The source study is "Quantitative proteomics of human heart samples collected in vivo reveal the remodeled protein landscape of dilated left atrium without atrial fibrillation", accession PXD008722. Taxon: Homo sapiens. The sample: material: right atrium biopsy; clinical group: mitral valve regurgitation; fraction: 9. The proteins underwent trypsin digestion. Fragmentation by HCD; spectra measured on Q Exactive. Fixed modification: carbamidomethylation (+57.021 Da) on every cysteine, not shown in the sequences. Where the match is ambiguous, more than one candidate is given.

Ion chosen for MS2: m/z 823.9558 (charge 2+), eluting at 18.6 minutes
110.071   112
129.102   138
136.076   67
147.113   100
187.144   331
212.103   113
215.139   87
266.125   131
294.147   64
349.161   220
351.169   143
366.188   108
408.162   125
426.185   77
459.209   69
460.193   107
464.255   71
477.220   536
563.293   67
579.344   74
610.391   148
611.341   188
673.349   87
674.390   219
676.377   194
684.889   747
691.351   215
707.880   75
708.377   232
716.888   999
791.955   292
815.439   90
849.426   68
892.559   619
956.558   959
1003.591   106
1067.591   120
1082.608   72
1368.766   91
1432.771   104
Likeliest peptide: TIPNHQPGKPLLGM(ox)K
Est. probability: 0.99
Molecular formula: C73H123N21O20S | Theoretical neutral mass: 1645.8974 Da | Matched intensity: 86% | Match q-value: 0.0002 | Protein's organism: Homo sapiens
Labelled peaks: y13++ at 716.888, y9 at 956.558, y13-CH4SO++ at 684.889, y9-CH4SO at 892.559, internal PNHQ at 477.220, a2 at 187.144, precursor-CH4SO++ at 791.955, y13-NH3++ at 708.377, internal PNH at 349.161, y6 at 674.390, b6 at 691.351, y11++ at 611.341, y6-CH4SO at 610.391, y3 at 351.169, y1-H2O at 129.102, internal HQ at 266.125, y10-NH3 at 1067.591, internal PN at 212.103, Imm-H at 110.071, y13 at 1432.771, y1 at 147.113, y13-CH4SO at 1368.766, precursor-NH3++ at 815.439, b2 at 215.139, y11-CH4SO++ at 579.344, y4 at 464.255, b5 at 563.293, y2 at 294.147